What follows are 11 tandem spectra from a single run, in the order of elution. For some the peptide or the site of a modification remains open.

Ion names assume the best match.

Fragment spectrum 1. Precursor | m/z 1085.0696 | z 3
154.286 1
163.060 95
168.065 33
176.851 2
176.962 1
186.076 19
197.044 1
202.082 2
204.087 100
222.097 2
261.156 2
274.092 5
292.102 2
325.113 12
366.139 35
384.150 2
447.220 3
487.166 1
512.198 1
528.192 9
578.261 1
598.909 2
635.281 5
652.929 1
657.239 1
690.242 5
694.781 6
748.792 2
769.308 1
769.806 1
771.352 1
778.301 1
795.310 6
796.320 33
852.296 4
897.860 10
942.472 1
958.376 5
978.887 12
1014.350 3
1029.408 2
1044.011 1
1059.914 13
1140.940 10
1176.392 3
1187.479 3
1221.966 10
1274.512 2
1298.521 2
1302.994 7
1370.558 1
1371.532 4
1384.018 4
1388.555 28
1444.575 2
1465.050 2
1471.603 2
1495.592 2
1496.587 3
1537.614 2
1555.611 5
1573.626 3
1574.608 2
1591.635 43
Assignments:
| m/z | ion |
|---|---|
| 261.156 | y2 +NK |
| 447.220 | y4 +GE |
| 578.261 | y5 +M |
| 635.281 | y6 +G |
| 795.310 | y7 +C[Carbamidomethyl] |
| 958.376 | y8 +Y |
| 1029.408 | y9 +A |
| 1187.479 | y11 +TG |
| 1274.512 | y12 +S |
| 202.082 | b2 +NS |
| 168.065 | oxonium HexNAc-2H2O |
| 186.076 | oxonium HexNAc-H2O |
| 204.087 | oxonium HexNAc |
| 366.139 | oxonium HexHexNAc |
| 528.192 | oxonium Hex2HexNAc |
| 598.909 | Y2+++ |
| 652.929 | Y3+++ |
| 694.781 | Y0++ |
| 796.320 | Y1++ |
| 897.860 | Y2++ |
| 978.887 | Y3++ |
| 1059.914 | Y4++ |
| 1140.940 | Y5++ |
| 1388.555 | Y0 |
| 1591.635 | Y1 |
Proposed peptides:
* NSTGAYC[Carbamidomethyl]GMGENK plus an N-glycan near 1865 Da; its composition is open (0.90)

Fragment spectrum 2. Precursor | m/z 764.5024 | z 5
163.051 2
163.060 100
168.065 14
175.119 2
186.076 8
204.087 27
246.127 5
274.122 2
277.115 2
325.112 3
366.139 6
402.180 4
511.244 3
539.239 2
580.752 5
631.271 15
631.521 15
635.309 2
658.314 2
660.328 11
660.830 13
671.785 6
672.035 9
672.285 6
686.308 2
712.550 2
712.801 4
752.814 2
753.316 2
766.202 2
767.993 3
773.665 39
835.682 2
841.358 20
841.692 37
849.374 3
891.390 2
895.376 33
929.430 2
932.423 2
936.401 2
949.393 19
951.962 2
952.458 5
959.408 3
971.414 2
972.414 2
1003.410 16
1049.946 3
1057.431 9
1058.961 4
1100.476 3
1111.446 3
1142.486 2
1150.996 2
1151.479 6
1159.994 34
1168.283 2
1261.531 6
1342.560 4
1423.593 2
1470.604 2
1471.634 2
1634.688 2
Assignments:
| m/z | ion |
|---|---|
| 175.119 | y1 +R |
| 274.122 | b2 +C[Carbamidomethyl]L |
| 402.180 | b3 +Q |
| 539.239 | b4 +H |
| 686.308 | b5 +F |
| 849.374 | b6 +Y |
| 246.127 | a2 |
| 511.244 | a4 |
| 658.314 | a5 |
| 168.065 | oxonium HexNAc-2H2O |
| 186.076 | oxonium HexNAc-H2O |
| 204.087 | oxonium HexNAc |
| 366.139 | oxonium HexHexNAc |
| 631.271 | Y2++++ |
| 671.785 | Y3++++ |
| 752.814 | Y5++++ |
| 773.665 | Y1+++ |
| 841.358 | Y2+++ |
| 895.376 | Y3+++ |
| 949.393 | Y4+++ |
| 1003.410 | Y5+++ |
| 1159.994 | Y1++ |
| 1261.531 | Y2++ |
| 1342.560 | Y3++ |
| 1423.593 | Y4++ |
| 631.521 | Y2++++ 13C |
| 672.035 | Y3++++ 13C |
| 672.285 | Y3++++ 13C2 |
| 841.692 | Y2+++ 13C |
Proposed peptides:
* C[Carbamidomethyl]LQHFYGPNHEHC[Carbamidomethyl]FN[Glycan:HexNAc2Hex8]R (0.90)

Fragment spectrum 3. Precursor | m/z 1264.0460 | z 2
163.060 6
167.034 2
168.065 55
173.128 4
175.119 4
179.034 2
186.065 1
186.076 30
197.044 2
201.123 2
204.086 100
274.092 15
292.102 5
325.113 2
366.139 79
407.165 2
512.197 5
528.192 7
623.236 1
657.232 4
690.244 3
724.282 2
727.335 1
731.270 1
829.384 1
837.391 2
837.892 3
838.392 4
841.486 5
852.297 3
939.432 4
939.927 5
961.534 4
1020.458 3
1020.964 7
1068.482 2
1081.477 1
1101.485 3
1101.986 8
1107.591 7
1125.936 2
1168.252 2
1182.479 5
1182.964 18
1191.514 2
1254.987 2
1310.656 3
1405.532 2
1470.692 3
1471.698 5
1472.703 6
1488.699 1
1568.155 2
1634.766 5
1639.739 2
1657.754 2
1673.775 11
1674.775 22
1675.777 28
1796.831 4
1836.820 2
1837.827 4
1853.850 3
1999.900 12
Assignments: no ion series assigned
Proposed peptides: unknown

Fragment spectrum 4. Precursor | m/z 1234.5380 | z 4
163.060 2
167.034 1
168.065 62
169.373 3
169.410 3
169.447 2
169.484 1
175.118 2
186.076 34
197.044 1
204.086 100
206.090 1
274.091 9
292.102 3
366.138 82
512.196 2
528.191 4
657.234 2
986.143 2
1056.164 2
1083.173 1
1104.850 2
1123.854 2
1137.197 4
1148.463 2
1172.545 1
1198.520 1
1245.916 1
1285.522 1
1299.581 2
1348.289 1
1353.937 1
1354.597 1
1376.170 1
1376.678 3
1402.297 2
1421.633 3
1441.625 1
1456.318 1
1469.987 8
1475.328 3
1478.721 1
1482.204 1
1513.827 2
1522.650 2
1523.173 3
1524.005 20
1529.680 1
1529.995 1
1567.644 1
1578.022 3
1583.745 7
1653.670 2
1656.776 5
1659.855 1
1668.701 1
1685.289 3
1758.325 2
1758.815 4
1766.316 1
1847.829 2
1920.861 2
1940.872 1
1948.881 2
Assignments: no ion series assigned
Proposed peptides: unassigned

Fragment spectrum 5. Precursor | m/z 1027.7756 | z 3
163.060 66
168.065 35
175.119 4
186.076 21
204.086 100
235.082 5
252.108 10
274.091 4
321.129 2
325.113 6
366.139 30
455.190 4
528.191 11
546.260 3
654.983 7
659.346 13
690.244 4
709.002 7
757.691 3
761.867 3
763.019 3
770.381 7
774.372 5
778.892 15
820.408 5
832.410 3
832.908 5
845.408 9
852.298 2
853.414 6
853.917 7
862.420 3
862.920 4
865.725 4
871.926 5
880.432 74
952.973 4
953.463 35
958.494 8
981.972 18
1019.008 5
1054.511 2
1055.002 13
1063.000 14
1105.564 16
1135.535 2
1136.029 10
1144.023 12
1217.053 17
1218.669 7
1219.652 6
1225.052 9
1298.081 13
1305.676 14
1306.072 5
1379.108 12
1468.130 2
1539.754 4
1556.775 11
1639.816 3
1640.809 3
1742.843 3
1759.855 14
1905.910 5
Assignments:
| m/z | ion |
|---|---|
| 175.119 | y1 +R |
| 546.260 | y4 +NQE |
| 659.346 | y5 +I |
| 774.372 | y6 +D |
| 845.408 | y7 +A |
| 958.494 | y8 +L |
| 1105.564 | y9 +F |
| 1305.676 | y11 +SI |
| 252.108 | b2 +NH |
| 235.082 | b2-NH3 |
| 321.129 | b3-H2O |
| 880.432 | b8-H2O |
| 168.065 | oxonium HexNAc-2H2O |
| 186.076 | oxonium HexNAc-H2O |
| 204.086 | oxonium HexNAc |
| 366.139 | oxonium HexHexNAc |
| 528.191 | oxonium Hex2HexNAc |
| 654.983 | Y2+++ |
| 709.002 | Y3+++ |
| 763.019 | Y4+++ |
| 778.892 | Y0++ |
| 953.463 | Y1+Fuc++ |
| 981.972 | Y2++ |
| 1055.002 | Y2+Fuc++ |
| 1063.000 | Y3++ |
| 1144.023 | Y4++ |
| 1225.052 | Y5++ |
| 1556.775 | Y0 |
| 1759.855 | Y1 |
| 1905.910 | Y1+Fuc |
Proposed peptides:
* N[Glycan:HexNAc2Hex6Fuc1]HSIFLADINQER (0.90)

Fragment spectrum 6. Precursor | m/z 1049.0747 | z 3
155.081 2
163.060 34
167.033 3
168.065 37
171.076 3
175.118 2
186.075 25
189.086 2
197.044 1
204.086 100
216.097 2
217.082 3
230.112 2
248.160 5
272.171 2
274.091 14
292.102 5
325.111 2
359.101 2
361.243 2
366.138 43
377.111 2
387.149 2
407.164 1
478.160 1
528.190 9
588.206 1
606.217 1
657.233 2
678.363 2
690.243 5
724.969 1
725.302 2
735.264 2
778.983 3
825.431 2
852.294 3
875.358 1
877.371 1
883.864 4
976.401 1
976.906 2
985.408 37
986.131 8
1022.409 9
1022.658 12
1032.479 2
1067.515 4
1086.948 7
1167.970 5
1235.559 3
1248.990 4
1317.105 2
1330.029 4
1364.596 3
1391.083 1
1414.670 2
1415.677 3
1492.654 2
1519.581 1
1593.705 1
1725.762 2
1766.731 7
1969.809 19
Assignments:
| m/z | ion |
|---|---|
| 248.160 | y2 +TK |
| 361.243 | y3 +I |
| 1032.479 | y8 |
| 217.082 | b2 +DT |
| 377.111 | b3 +C[Carbamidomethyl] |
| 478.160 | b4 +T |
| 606.217 | b5 +Q |
| 735.264 | b6 +E |
| 1519.581 | b12 |
| 359.101 | b3-H2O |
| 588.206 | b5-H2O |
| 189.086 | a2 |
| 168.065 | oxonium HexNAc-2H2O |
| 186.075 | oxonium HexNAc-H2O |
| 204.086 | oxonium HexNAc |
| 366.138 | oxonium HexHexNAc |
| 528.190 | oxonium Hex2HexNAc |
| 724.969 | Y2+++ |
| 778.983 | Y3+++ |
| 883.864 | Y0++ |
| 985.408 | Y1++ |
| 1086.948 | Y2++ |
| 1167.970 | Y3++ |
| 1248.990 | Y4++ |
| 1330.029 | Y5++ |
| 1766.731 | Y0 |
| 1969.809 | Y1 |
| 230.112 | internal-TQ |
| 725.302 | Y2+++ 13C |
Proposed peptides:
* DTC[Carbamidomethyl]TQEC[Carbamidomethyl]SYFNITK with an N-glycan of about 1378 Da, composition not settled (0.90)

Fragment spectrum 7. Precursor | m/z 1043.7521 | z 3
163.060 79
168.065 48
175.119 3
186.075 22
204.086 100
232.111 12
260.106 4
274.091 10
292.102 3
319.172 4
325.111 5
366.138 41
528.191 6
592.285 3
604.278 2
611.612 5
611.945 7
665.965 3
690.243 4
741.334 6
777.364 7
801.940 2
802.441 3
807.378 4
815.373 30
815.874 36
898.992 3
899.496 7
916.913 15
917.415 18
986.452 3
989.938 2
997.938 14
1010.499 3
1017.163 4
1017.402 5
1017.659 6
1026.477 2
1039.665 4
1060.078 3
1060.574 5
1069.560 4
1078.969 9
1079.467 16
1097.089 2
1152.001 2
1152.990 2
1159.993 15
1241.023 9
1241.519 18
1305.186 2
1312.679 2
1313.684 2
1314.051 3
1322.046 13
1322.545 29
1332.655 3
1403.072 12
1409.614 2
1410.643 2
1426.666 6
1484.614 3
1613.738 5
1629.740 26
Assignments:
| m/z | ion |
|---|---|
| 604.278 | y4 |
| 741.334 | y5 +H |
| 986.452 | b8 |
| 168.065 | oxonium HexNAc-2H2O |
| 186.075 | oxonium HexNAc-H2O |
| 204.086 | oxonium HexNAc |
| 366.138 | oxonium HexHexNAc |
| 528.191 | oxonium Hex2HexNAc |
| 611.612 | Y2+++ |
| 815.373 | Y1++ |
| 916.913 | Y2++ |
| 997.938 | Y3++ |
| 1078.969 | Y4++ |
| 1159.993 | Y5++ |
| 1426.666 | Y0 |
| 1629.740 | Y1 |
| 611.945 | Y2+++ 13C |
| 815.874 | Y1++ 13C |
| 917.415 | Y2++ 13C |
| 1079.467 | Y4++ 13C |
Proposed peptides:
* DLNETIHYMYK carrying about 1703 Da of N-glycan of unsettled composition (0.90)

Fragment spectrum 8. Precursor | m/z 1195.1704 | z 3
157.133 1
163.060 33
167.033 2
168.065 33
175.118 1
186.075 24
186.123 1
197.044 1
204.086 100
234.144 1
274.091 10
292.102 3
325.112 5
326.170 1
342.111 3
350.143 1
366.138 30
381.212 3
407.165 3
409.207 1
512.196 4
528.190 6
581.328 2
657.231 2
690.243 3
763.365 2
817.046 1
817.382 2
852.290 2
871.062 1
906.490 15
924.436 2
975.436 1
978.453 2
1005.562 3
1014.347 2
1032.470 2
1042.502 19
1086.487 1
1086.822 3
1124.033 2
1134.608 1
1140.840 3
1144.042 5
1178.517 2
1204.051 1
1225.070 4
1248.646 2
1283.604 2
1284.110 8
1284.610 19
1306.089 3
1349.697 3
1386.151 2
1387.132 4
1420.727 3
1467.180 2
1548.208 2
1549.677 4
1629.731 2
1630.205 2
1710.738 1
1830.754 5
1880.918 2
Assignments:
| m/z | ion |
|---|---|
| 234.144 | y2 +SK |
| 381.212 | y3 +F |
| 581.328 | y5 +TV |
| 906.490 | y8 +PEV |
| 1005.562 | y9 +V |
| 1134.608 | y10 +E |
| 1248.646 | y11 +N |
| 1349.697 | y12 +T |
| 1420.727 | y13 +A |
| 975.436 | b10 |
| 168.065 | oxonium HexNAc-2H2O |
| 186.075 | oxonium HexNAc-H2O |
| 204.086 | oxonium HexNAc |
| 366.138 | oxonium HexHexNAc |
| 528.190 | oxonium Hex2HexNAc |
| 817.046 | Y3+++ |
| 871.062 | Y4+++ |
| 1042.502 | Y1++ |
| 1144.042 | Y2++ |
| 1225.070 | Y3++ |
| 1306.089 | Y4++ |
| 1387.132 | Y5++ |
| 1880.918 | Y0 |
| 326.170 | internal-EVP |
| 817.382 | Y3+++ 13C |
Proposed peptides:
* SNSTAATNEVPEVTVFSK plus an N-glycan near 1703 Da; its composition is open (0.90)

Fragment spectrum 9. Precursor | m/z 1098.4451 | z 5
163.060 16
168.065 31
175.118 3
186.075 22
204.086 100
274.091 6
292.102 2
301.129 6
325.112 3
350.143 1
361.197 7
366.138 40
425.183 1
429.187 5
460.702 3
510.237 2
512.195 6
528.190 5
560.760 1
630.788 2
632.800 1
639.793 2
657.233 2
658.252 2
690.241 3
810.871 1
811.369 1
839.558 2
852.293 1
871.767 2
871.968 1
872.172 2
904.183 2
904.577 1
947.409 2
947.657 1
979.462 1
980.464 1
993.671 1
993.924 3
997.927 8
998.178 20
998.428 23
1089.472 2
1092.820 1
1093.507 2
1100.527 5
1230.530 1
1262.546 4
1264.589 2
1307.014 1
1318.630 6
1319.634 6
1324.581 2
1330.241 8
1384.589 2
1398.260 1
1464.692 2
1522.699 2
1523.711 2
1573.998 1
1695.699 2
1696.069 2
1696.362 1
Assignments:
| m/z | ion |
|---|---|
| 175.118 | y1 +R |
| 361.197 | y2 +W |
| 301.129 | b2 +YH |
| 429.187 | b3 +Q |
| 425.183 | b7++ |
| 460.702 | b8++ +A |
| 510.237 | b9++ +V |
| 560.760 | b10++ +T |
| 639.793 | b12++ +SA |
| 810.871 | b15++ +VDQ |
| 630.788 | b12-H2O++ |
| 168.065 | oxonium HexNAc-2H2O |
| 186.075 | oxonium HexNAc-H2O |
| 204.086 | oxonium HexNAc |
| 366.138 | oxonium HexHexNAc |
| 528.190 | oxonium Hex2HexNAc |
| 997.927 | Y1++++ |
| 1262.546 | Y0+++ |
| 1330.241 | Y1+++ |
| 811.369 | b15++ 13C |
| 998.178 | Y1++++ 13C |
| 998.428 | Y1++++ 13C2 |
Proposed peptides:
* YHQPGHEAVTSAVDQLQQEFHC[Carbamidomethyl]C[Carbamidomethyl]GSNNSQDWR, glycosylated (about 1703 Da of glycan, composition uncertain) (0.90)

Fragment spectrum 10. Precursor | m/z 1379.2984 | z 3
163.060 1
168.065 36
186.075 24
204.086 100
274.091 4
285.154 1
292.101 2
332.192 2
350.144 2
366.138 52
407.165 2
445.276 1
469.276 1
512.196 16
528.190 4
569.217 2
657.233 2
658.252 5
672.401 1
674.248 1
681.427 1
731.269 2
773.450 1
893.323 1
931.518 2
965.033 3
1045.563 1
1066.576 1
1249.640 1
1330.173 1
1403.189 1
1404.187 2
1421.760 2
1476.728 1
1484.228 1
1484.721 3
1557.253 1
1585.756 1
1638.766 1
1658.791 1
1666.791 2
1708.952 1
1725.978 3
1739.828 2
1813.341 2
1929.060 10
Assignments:
| m/z | ion |
|---|---|
| 332.192 | y3 +GQK |
| 445.276 | y4 +L |
| 672.401 | y7 +GAV |
| 773.450 | y8 +T |
| 931.518 | y10 +GT |
| 1045.563 | y11 +N |
| 285.154 | b3 +GLN |
| 469.276 | b5 +IA |
| 681.427 | b7 +LV |
| 168.065 | oxonium HexNAc-2H2O |
| 186.075 | oxonium HexNAc-H2O |
| 204.086 | oxonium HexNAc |
| 274.091 | oxonium NeuAc-H2O |
| 292.101 | oxonium NeuAc |
| 366.138 | oxonium HexHexNAc |
| 512.196 | oxonium HexHexNAcFuc |
| 528.190 | oxonium Hex2HexNAc |
| 657.233 | oxonium HexHexNAcNeuAc |
| 965.033 | Y1++ |
| 1066.576 | Y2++ |
| 1725.978 | Y0 |
| 1929.060 | Y1 |
Proposed peptides:
* GLNIALVNGTTGAVLGQK plus an N-glycan near 2409 Da; its composition is open, taking the precursor as the M+1 isotope peak (0.90)

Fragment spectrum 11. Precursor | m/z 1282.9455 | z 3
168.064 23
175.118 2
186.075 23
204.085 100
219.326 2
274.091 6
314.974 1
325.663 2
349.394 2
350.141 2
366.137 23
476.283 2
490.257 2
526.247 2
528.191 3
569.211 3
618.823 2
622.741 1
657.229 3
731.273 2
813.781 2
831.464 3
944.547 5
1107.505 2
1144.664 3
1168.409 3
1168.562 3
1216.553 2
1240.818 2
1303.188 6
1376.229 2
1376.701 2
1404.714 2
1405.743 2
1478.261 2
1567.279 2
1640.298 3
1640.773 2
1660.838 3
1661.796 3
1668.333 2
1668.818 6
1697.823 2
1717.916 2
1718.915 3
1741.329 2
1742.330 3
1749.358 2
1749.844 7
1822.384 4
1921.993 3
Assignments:
| m/z | ion |
|---|---|
| 175.118 | y1 +R |
| 476.283 | y4 +LTS |
| 831.464 | y7 +LNQ |
| 944.547 | y8 +I |
| 1144.664 | y10 +TV |
| 1717.916 | y16 |
| 168.064 | oxonium HexNAc-2H2O |
| 186.075 | oxonium HexNAc-H2O |
| 204.085 | oxonium HexNAc |
| 366.137 | oxonium HexHexNAc |
| 528.191 | oxonium Hex2HexNAc |
| 1303.188 | Y1++ |
| 1404.714 | Y2++ |
| 1718.915 | y16 13C |
Proposed peptides:
* LSLLEEPGN[Glycan:HexNAc4Hex3Fuc1]GTFTVILNQLTSR (0.90)

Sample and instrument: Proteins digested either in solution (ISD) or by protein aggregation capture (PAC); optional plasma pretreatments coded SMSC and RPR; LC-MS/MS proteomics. The sample was digested using trypsin. Note that fragmentation was by HCD.